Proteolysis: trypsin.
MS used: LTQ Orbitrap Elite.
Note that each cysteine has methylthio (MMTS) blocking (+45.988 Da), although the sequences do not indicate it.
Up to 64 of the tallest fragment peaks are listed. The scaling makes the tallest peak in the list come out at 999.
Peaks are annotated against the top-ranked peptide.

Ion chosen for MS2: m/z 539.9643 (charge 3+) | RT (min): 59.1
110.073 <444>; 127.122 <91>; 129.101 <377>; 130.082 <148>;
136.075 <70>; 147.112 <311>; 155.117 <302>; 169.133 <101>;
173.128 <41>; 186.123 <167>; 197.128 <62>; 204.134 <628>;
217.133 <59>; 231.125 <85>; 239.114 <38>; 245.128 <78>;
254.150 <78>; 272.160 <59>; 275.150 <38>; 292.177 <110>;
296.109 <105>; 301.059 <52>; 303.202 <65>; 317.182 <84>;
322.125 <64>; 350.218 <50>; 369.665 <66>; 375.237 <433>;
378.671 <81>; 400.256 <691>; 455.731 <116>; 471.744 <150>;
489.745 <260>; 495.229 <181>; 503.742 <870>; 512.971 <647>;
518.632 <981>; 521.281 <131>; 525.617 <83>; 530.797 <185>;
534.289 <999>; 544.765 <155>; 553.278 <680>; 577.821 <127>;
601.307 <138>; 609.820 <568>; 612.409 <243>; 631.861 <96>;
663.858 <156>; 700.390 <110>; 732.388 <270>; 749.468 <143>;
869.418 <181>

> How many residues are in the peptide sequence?
14 residues in total.

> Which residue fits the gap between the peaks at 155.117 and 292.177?
Observed 137.060, residue mass 137.059, matched to histidine (H).

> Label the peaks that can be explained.
* 110.073 = Imm-H
* 127.122 = a1
* 129.101 = y1-H2O
* 147.112 = y1
* 155.117 = b1
* 169.133 = int PV-CO
* 186.123 = y2-H2O
* 197.128 = int PV
* 204.134 = y2
* 239.114 = int HT
* 254.150 = int PVG
* 275.150 = b2-NH3
* 292.177 = b2
* 303.202 = y3
* 350.218 = int LHV
* 369.665 = b6-H2O²⁺
* 375.237 = y7²⁺
* 378.671 = b6²⁺
* 400.256 = y4
* 495.229 = b8-NH3²⁺
* 503.742 = b8²⁺
* 518.632 = prec-CH4SO³⁺
* 534.289 = prec-NH3³⁺
* 544.765 = b9-NH3²⁺
* 553.278 = b9²⁺
* 601.307 = b10-NH3²⁺
* 609.820 = b10²⁺
* 612.409 = y6
* 631.861 = y12-CH4SO²⁺
* 663.858 = y12²⁺
* 700.390 = y13-CH4SO²⁺
* 732.388 = y13²⁺
* 749.468 = y7
* 869.418 = b7

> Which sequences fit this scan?
#1 (+26)-KHTM(ox)ESLHVIPVGK | 0.90

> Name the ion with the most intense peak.
The peak at m/z 534.289 is prec-NH3³⁺: the whole peptide after loss of ammonia.

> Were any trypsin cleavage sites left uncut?
Missed after K1; count 1.

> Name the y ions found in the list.
y1, y2, y3, y4, y6, y7, y12 and y13.